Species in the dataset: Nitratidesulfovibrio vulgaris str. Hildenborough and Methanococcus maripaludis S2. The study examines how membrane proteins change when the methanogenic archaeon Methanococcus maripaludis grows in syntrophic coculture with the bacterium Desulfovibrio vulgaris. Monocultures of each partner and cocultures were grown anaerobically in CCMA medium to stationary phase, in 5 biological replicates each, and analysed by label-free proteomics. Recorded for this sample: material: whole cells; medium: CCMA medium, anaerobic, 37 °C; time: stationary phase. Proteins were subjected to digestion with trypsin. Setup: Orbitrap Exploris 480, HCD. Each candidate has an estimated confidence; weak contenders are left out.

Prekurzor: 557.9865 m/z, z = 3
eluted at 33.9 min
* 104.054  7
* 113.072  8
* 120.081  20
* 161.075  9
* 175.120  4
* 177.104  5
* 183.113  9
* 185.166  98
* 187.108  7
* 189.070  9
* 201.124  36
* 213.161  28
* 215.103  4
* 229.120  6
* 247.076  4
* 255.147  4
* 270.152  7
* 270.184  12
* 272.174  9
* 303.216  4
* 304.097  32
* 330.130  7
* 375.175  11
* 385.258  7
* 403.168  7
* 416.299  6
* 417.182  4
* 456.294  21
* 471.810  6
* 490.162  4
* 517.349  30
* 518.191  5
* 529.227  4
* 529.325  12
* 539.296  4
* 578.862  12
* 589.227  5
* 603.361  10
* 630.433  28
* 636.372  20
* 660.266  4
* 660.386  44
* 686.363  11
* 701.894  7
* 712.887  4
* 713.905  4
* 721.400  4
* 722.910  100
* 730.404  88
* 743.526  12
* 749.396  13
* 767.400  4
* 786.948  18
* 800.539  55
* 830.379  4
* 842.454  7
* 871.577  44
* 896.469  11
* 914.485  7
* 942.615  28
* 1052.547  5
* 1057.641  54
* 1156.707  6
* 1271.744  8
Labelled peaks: 303.216 [y2 +RK] | 416.299 [y3 +L] | 517.349 [y4 +T] | 630.433 [y5 +I] | 800.539 [y7 +GL] | 871.577 [y8 +A] | 942.615 [y9 +A] | 471.810 [y9(2+)] | 1057.641 [y10 +D] | 529.325 [y10(2+)] | 1156.707 [y11 +V] | 578.862 [y11(2+)] | 1271.744 [y12 +D] | 636.372 [y12(2+)] | 701.894 [y13(2+) +M] | 730.404 [y14(2+) +G] | 786.948 [y15(2+) +L] | 213.161 [b2 +VL] | 270.184 [b3 +G] | 721.400 [y14-H2O(2+)] | 185.166 [a2] | 161.075 [internal GM-CO] | 187.108 [internal DV-CO] | 189.070 [internal GM] | 215.103 [internal DV] | 247.076 [internal MD] | 304.097 [internal GMD] | 330.130 [internal DVD] | 403.168 [internal GMDV] | 417.182 [internal LGMD] | 104.054 [immonium M]
Putative IDs:
1. VLGMDVDAAGLITLRK - strong
Chemical formula: C73H130N20O22S
Theoretical neutral mass: 1670.9389 Da
Error: -0.8 ppm
Share of listed intensity explained: 62%
Backbone bonds with an ion: 13 of 15
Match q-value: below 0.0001
From protein: Dehydrogenase, FMN-dependent family (DVU_2784, Q727S1)
Neutral mass: 1670.938 Da
Order taken from the database: G10-L11, R15-K16